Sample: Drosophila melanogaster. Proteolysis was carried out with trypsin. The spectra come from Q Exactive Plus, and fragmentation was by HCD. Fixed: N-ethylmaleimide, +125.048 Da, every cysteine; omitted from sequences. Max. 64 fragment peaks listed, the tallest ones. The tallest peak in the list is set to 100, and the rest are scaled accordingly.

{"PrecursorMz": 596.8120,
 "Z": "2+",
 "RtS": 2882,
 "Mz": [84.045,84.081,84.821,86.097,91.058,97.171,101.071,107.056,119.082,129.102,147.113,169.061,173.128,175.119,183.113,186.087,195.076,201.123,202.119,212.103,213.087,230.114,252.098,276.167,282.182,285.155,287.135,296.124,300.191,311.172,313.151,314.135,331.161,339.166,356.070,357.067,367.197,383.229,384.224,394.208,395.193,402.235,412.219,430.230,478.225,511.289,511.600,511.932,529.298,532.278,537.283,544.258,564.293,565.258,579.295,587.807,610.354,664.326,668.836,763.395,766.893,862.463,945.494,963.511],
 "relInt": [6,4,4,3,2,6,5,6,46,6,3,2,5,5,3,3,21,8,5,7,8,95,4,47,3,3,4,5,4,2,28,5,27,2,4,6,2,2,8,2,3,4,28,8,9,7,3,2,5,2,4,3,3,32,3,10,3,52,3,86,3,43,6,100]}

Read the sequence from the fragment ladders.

With m/z 596.8120 and charge 2+, the precursor has a neutral mass of 1191.609 Da.

Series: y; read from: C-terminus; start: water plus a proton (19.018):
y1 175.119: +156.101 = R
y2 276.167: +101.048 = T
y4 478.225: +202.058 = perhaps A + M, or D + S (order unknown)
y5 565.258: +87.033 = S
y6 664.326: +99.068 = V
y7 763.395: +99.069 = V
y8 862.463: +99.068 = V
y9 963.511: +101.048 = T
Beyond the last y ion, up to the whole peptide (MH+): 229.11 = perhaps Q + T (order unknown)

b ions: N-terminus first, starting mass one proton (1.007):
b2 230.114: +229.107 = perhaps Q + T (order unknown)
b3 331.161: +101.047 = T
b4 430.230: +99.069 = V
b5 529.298: +99.068 = V

That gives (229.107 Da)TVVVS(202.058 Da)TR; these steps do not settle the rest.

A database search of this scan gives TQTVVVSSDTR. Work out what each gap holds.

- TQ: calculated 229.106, observed 229.107
- SD: calculated 202.059, observed 202.058
Calculated mass 1191.610 Da; observed 1191.609 Da.

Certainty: very strong
Annotation:
y1+ 175.119
y2+ 276.167
y4+ 478.225
y5+ 565.258
y6+ 664.326
y7+ 763.395
y8+ 862.463
y9+ 963.511
b2+ 230.114
b3+ 331.161
b4+ 430.230
b5+ 529.298
y9-H2O+ 945.494
y10-H2O++ 537.283
b2-H2O+ 212.103
b2-NH3+ 213.087
b3-H2O+ 313.151
b3-NH3+ 314.135
b4-H2O+ 412.219
b5-H2O+ 511.289
b6-H2O+ 610.354
a2+ 202.119
a4+ 402.235
prec-H2O++ 587.807
TV-CO internal 173.128
TV-H2O internal 183.113
TV internal 201.123
TVV-H2O internal 282.182
TVV internal 300.191
Imm-Q-NH3 84.045
Imm-Q 101.071